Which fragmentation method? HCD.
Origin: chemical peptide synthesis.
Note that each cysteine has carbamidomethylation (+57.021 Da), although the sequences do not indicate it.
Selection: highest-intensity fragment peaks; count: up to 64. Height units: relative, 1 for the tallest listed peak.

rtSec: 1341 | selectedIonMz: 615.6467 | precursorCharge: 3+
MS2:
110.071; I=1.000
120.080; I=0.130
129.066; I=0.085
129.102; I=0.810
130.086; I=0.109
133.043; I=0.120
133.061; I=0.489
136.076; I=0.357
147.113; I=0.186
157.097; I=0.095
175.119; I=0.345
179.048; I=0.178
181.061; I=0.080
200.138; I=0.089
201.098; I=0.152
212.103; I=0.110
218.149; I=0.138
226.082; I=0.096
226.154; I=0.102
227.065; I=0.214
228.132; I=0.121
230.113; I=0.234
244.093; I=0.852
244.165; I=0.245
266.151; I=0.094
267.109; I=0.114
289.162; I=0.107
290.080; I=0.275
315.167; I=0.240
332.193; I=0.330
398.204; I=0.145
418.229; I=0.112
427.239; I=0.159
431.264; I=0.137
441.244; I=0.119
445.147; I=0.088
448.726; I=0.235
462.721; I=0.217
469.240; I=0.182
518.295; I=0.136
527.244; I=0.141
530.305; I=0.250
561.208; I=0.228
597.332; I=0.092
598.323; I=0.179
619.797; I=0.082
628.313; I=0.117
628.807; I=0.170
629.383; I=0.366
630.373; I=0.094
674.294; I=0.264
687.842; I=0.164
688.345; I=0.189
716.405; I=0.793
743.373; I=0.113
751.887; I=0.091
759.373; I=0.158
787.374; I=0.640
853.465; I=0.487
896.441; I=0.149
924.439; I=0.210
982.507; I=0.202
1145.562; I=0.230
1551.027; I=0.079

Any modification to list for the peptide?
The answer is no.

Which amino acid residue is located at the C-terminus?
Arginine (R)

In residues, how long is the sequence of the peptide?
Its length is 15 residues.

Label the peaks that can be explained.
imm(H) (110.071), imm(Y) (136.076), y1 (175.119), int. QV-CO (200.138), int. TQ-H2O (212.103), b2-H2O (226.082), b2-NH3 (227.065), int. QV (228.132), int. TQ (230.113), b2 (244.093), int. EH (267.109), y2 (289.162), a3 (315.167), y7-H2O++ (418.229), y7++ (427.239), y4 (530.305), y10-H2O++ (628.313), y10-NH3++ (628.807), y11++ (687.842), y11++ isotope (688.345), y6 (716.405), y12-NH3++ (743.373), y12++ (751.887), y7 (853.465), y8 (982.507), y9 (1145.562)

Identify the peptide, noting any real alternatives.
DQVKTQYEHSVQINR
Confidence: 0.99
Not ruled out: -

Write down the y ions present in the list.
y1, y2, y4, y6, y7, y8, y9, y11 and y12.